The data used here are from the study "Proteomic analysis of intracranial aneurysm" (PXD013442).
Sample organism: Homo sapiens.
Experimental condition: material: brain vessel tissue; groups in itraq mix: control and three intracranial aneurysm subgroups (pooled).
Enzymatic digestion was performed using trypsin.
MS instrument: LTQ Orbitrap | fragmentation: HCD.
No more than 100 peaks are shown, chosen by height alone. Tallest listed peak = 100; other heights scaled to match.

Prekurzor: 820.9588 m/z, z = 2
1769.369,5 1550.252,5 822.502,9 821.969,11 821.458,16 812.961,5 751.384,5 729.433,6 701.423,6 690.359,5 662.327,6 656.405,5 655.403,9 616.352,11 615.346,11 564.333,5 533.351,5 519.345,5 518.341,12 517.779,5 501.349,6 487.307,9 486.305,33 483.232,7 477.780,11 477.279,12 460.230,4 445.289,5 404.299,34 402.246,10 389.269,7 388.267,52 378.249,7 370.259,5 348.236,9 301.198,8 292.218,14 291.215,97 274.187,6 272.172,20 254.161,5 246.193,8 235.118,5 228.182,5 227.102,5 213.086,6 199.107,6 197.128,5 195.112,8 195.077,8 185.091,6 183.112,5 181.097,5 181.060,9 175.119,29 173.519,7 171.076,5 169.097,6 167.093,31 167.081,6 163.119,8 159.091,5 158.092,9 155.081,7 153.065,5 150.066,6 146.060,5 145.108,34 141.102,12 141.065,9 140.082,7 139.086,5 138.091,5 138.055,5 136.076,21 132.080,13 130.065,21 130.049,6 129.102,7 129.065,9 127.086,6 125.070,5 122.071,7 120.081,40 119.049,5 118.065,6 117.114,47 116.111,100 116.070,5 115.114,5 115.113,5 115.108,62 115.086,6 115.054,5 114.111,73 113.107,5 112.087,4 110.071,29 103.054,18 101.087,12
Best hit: (itraq4)-ILDEIEEHNIK(itraq4) [99%]
Elemental formula: C67[13C]6H121N17[15N]2O23
Precursor mass error: +0.4 ppm
Matched intensity: 45%
Organism: Homo sapiens
Measured neutral mass: 1639.903 Da
Order not shown by the fragments: I1-D3, I5-E7
Peak assignments:
y1	291.215
y2	404.299
y3	518.341
y4	655.403
b3	486.305
b4	615.346
y1-NH3	274.187
imm. H	110.071
tag ion	145.108
reporter	114.111
reporter	115.108
reporter	115.113
reporter	115.114
reporter	116.111
reporter	117.114
y1 M+1	292.218
b3 M+1	487.307
y3 M+1	519.345
y4 M+1	656.405